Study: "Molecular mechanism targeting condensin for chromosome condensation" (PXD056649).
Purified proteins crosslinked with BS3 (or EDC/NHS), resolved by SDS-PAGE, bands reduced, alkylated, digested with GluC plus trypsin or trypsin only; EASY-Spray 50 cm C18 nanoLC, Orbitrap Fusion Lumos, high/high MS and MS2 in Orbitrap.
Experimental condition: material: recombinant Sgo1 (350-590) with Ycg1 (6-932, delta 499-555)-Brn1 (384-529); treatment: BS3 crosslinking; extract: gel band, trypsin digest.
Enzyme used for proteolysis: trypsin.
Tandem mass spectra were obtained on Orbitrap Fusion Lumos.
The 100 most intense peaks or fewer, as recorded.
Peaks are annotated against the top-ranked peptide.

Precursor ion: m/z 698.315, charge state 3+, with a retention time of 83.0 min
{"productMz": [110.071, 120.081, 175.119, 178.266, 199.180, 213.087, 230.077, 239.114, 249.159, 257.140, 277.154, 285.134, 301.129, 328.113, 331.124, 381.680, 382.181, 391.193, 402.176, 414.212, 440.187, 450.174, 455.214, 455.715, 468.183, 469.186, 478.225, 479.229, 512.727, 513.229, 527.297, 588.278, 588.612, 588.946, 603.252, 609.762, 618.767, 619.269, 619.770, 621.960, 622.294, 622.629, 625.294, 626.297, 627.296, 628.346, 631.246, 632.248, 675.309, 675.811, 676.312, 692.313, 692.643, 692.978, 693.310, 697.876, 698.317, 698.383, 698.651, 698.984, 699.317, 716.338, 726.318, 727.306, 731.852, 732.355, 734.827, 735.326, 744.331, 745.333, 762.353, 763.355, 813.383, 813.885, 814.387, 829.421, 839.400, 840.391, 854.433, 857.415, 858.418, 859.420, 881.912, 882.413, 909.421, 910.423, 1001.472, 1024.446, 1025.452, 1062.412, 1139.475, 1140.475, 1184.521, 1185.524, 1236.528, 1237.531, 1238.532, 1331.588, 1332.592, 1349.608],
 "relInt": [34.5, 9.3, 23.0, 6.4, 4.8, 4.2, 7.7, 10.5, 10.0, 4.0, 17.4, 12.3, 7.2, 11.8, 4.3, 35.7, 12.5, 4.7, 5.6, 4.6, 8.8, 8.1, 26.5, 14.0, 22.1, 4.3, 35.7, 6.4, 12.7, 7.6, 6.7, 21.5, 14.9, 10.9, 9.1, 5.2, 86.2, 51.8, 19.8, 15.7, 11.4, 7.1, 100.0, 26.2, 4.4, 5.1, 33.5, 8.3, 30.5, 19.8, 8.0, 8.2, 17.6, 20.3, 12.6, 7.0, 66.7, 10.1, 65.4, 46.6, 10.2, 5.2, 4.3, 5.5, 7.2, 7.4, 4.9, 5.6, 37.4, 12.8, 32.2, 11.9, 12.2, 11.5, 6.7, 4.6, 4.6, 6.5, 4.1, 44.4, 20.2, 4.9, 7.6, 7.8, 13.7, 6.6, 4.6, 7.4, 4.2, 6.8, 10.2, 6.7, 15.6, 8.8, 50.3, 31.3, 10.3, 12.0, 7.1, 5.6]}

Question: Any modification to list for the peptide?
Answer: Modifications to report: none.

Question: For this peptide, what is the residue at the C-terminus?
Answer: R (arginine).

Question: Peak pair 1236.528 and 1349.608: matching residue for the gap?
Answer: The gap amounts to 113.080; the matching residue is leucine or isoleucine (L/I) at residue mass 113.084.

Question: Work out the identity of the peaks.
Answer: 625.29 y5, 618.77 y10^2+, 698.32 parent^3+, 698.65 parent^3+ 13C, 619.27 y10^2+ 13C, 1236.53 y10, 698.98 parent^3+ 13C2, 857.42 b7, 744.33 b6, 381.68 y6^2+, 478.23 y4, 110.07 imm. H, 631.25 b5, 762.35 y6, 1237.53 y10 13C, 675.31 y11^2+, 455.21 y7^2+, 626.30 y5 13C, 175.12 y1, 468.18 b4, 588.28 y14^3+, 692.98 parent-NH3^3+ 13C, 858.42 b7 13C, 675.81 y11^2+ 13C, 619.77 y10^2+ 13C2, 692.64 parent-NH3^3+, 277.15 int(YL), 621.96 y15^3+, 1184.52 b10, 588.61 y14^3+ 13C, 455.72 y7^2+ 13C, 909.42 y7, 745.33 b6 13C, 512.73 y8^2+, 693.31 parent-NH3^3+ 13C2, 382.18 y6^2+ 13C, 285.13 int(FH), 813.38 y13^2+, 1331.59 b11, 763.36 y6 13C, 328.11 int(PDD), 813.89 y13^2+ 13C, 622.29 y15^3+ 13C, 588.95 y14^3+ 13C2, 239.11 int(TH), 1238.53 y10 13C2, 1139.48 y9, 699.32 parent^3+ 13C3, 249.16 int(YL-CO), 120.08 imm. F, 603.25 a5, 440.19 a4, 1185.52 b10 13C, 632.25 b5 13C, 692.31 parent-H2O^3+, 450.17 b4-H2O, 676.31 y11^2+ 13C2, 882.41 y14^2+ 13C, 230.08 b2, 513.23 y8^2+ 13C, 881.91 y14^2+, 1024.45 y8, 732.36 y12^2+ 13C, 731.85 y12^2+, 301.13 int(HY), 622.63 y15^3+ 13C2, 1332.59 b11 13C, 527.30 int(HYLL), 1140.48 y9 13C, 814.39 y13^2+ 13C2, 910.42 y7 13C, 840.39 b7-NH3, 479.23 y4 13C, 402.18 int(THY), 735.33 b12^2+ 13C, 1349.61 y11, 727.31 b6-NH3, 609.76 y10-H2O^2+, 716.34 a6, 734.83 b12^2+, 859.42 b7 13C2, 391.19 y3, 839.40 b7-H2O, 414.21 int(HYL), 829.42 a7, 627.30 y5 13C2, 469.19 b4 13C, 331.12 b3, 726.32 b6-H2O, 1025.45 y8 13C, 213.09 int(PD), 257.14 int(FH-CO)

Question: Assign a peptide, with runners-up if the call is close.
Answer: NDTHYLLPDDFHFSTDR
Conf.: 0.99